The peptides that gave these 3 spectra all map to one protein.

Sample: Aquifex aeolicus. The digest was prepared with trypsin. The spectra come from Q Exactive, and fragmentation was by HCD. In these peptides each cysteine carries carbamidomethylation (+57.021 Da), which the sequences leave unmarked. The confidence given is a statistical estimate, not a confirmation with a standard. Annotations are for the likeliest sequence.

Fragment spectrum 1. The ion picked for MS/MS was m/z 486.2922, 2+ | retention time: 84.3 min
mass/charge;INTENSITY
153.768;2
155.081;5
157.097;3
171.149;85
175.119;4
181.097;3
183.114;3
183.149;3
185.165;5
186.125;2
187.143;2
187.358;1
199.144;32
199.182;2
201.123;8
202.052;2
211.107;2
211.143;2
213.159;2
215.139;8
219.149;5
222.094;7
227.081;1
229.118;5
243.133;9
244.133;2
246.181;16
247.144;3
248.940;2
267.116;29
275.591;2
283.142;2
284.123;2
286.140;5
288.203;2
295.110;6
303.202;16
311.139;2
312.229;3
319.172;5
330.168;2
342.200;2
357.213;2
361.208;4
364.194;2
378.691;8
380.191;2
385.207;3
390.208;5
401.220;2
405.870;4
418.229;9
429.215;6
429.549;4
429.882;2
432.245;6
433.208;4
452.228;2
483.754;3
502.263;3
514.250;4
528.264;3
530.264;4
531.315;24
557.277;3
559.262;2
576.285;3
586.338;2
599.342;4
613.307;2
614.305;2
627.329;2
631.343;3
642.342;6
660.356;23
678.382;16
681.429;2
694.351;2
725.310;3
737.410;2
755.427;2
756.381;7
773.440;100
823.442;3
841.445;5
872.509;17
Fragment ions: 246.181 y2, 303.202 y3, 418.229 y4, 531.315 y5, 660.356 y6, 773.440 y7, 872.509 y8, 199.144 b2, 312.229 b3, 642.342 y6-H2O, 755.427 y7-H2O, 171.149 a2, 157.097 int(GV), 185.165 int(VL-CO), 201.123 int(LD-CO), 213.159 int(VL), 215.139 int(LE-CO), 229.118 int(LD), 243.133 int(LE), 286.140 int(LDG), 342.200 int(VLE), 385.207 int(LDGV)
Call: VVLELDGVK
Conf.: 99%
Probable co-eluting peptide: MYFVADVK, 2+, precursor 486.75. Ions: 295.110 b2, 361.208 y3, 432.245 y4, 678.382 y6, 841.445 y7

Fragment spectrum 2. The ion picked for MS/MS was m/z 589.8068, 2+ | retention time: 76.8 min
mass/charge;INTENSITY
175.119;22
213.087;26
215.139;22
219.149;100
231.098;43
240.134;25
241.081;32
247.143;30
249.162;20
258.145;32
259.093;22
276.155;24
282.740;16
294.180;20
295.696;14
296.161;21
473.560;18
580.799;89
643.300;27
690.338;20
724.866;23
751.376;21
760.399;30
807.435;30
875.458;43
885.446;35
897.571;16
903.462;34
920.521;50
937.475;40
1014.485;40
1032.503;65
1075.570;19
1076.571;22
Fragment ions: 276.155 y2, 807.435 y6, 920.521 y7, 259.093 b2, 643.300 b5, 903.462 b7, 1032.503 b8, 258.145 y2-H2O, 241.081 b2-H2O, 885.446 b7-H2O, 1014.485 b8-H2O, 231.098 a2, 875.458 a7, 580.799 parent-H2O++
Call: EELDRIFEK
Conf.: 99%

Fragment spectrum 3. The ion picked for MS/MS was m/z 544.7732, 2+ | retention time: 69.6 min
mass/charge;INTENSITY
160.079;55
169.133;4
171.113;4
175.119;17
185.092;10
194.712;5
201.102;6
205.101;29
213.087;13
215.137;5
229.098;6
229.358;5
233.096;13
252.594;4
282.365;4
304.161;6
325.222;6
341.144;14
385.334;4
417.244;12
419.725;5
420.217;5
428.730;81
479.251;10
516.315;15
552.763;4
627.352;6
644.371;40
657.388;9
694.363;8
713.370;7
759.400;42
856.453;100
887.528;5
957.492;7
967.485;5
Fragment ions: 175.119 y1, 304.161 y2, 417.244 y3, 516.315 y4, 644.371 y5, 759.400 y6, 856.453 y7, 428.730 y7++, 957.492 y8, 479.251 y8++, 233.096 b2, 627.352 y5-NH3, 419.725 y7-H2O++, 420.217 y7-NH3++, 205.101 a2, 185.092 int(PD-CO), 213.087 int(PD), 341.144 int(PDQ)
Call: MTPDQVLER
Conf.: 99%

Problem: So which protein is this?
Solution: 2-isopropylmalate synthase (leuA, O67862).

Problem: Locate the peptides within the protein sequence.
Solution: MTPDQVLER (113-121), EELDRIFEK (352-360), VVLELDGVK (468-476).

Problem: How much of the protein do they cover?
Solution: Sequence coverage is 5% (27 of 520 residues).